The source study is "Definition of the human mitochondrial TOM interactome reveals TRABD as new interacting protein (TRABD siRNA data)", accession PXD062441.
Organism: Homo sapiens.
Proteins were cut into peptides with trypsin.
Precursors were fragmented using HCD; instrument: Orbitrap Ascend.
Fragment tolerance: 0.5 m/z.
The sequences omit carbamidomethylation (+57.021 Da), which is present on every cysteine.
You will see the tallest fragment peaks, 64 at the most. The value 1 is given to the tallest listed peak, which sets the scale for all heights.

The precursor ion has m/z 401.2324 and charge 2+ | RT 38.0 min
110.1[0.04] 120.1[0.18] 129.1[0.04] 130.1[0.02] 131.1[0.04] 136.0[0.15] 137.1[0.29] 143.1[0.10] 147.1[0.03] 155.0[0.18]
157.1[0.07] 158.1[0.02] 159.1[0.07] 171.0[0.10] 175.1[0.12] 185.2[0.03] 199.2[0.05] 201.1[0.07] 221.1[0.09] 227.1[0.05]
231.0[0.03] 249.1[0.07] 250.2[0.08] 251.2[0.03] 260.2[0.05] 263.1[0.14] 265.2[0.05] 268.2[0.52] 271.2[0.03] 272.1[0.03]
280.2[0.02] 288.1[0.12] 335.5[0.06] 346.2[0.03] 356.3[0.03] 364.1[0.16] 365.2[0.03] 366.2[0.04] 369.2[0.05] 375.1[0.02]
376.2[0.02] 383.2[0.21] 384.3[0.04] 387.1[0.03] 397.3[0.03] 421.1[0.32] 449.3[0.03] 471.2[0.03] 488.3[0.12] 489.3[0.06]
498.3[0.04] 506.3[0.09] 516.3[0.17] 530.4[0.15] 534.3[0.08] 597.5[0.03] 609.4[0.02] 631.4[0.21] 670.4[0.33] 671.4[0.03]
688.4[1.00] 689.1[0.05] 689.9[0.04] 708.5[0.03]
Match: IGTFDLK[Label:13C(6)15N(2)] 0.99
PTMs: a heavy SILAC label on K7
Elemental formula: C31[13C]6H60N6[15N]2O11
Precursor error: -2.6 ppm
Share of listed intensity explained: 59%
Bonds covered: 6 of 6
Organism: Homo sapiens
Precursor neutral mass: 800.450 Da
Residues the ladder does not order: none
Assignments: 155.0 y1, 268.2 y2, 383.2 y3, 530.4 y4, 631.4 y5, 688.4 y6, 171.0 b2, 272.1 b3, 534.3 b5, 137.1 y1-H2O, 250.2 y2-H2O, 366.2 y3-NH3, 670.4 y6-H2O, 516.3 b5-H2O, 143.1 a2, 506.3 a5, 120.1 immonium F, 384.3 y3 isotope